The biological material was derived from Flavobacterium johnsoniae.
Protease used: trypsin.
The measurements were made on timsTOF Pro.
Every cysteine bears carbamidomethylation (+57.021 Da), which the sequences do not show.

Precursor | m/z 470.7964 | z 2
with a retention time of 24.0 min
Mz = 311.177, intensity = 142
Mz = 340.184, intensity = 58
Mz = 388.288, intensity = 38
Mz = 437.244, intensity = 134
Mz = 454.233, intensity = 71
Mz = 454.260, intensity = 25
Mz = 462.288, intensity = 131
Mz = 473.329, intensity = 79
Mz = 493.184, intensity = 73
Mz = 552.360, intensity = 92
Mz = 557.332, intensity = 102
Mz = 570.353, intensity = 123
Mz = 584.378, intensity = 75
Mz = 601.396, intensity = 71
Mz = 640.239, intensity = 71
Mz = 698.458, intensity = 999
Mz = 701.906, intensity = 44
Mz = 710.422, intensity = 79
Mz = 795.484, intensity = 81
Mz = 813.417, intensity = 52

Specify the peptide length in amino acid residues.
8 residues long.

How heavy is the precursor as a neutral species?
939.578 Da, which is the difference m/z − 1.00728 multiplied by 2.

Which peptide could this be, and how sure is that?
EIPNVIKK - 0.98

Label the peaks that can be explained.
340.184 b3+, 388.288 y3+, 454.233 b4+, 462.288 prec-NH3++, 584.378 y5-NH3+, 601.396 y5+, 698.458 y6+

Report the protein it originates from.
Uncharacterized protein (SAMN05444388_10960, A0A1M5RYY9), residues 252 to 259; the same sequence is also encoded elsewhere (other genes: 1).

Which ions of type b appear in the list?
b3 and b4.

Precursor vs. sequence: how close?
The deviation from the calculated m/z of 470.7949 is +3.1 ppm.